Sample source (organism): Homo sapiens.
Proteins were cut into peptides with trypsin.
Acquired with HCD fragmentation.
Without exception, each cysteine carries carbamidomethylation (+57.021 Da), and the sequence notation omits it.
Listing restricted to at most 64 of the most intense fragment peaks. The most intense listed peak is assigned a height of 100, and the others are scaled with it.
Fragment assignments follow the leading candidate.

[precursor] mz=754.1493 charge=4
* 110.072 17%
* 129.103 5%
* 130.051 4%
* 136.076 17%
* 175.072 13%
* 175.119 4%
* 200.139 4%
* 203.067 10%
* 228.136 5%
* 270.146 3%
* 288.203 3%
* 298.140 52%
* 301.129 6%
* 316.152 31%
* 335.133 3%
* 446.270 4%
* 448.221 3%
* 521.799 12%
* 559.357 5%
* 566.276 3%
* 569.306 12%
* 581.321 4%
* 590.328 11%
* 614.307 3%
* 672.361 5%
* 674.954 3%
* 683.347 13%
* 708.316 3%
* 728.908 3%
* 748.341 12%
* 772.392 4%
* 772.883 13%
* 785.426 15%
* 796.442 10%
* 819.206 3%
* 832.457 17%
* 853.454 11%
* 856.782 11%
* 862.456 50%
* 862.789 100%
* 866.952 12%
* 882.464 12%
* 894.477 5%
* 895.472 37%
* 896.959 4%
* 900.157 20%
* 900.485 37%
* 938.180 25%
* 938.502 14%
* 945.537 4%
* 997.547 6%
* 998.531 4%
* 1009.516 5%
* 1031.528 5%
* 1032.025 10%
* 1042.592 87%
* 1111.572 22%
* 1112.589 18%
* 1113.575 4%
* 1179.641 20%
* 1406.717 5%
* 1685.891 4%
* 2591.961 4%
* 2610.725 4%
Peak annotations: y1 +R (175.12); y2 +I (288.20); y4 +AS (446.27); y5 +L (559.36); y8 +GSE (832.46); y9 +L (945.54); y10 +P (1042.59); y10(2+) (521.80); y11 +H (1179.64); y11(2+) (590.33); y14(2+) +NLY (785.43); y15(2+) +Y (866.95); y16(2+) +G (895.47); y23(3+) (862.46); y24(3+) +I (900.16); b2 +DS (203.07); b3 +I (316.15); b9 (997.55); b10 +N (1111.57); b23(3+) (856.78); y11-H2O(2+) (581.32); b3-H2O (298.14); a2 (175.07); internal NL-CO (200.14); internal NL (228.14); internal YH (301.13); internal GYN (335.13); internal NLGY (448.22); internal PRSLD (569.31); internal PRSLDN (683.35); immonium H (110.07); immonium Y (136.08); y23(3+) isotope (862.79); y24(3+) isotope (900.49)
Peptide candidates:
  DSIIPRSLDNLGYNLYHPLGSELASIR (0.99)
Modifications: none
Calculated mass: 3012.5669 Da
Error: +0.4 ppm
Bonds covered: 16 of 26
Protein match: Plasmalemma vesicle-associated protein (PLVAP, Q9BX97)
Protein's organism: Homo sapiens
Residues whose order the peaks leave open: D1-S2, P5-D9, N14-Y16, G20-E22, A24-S25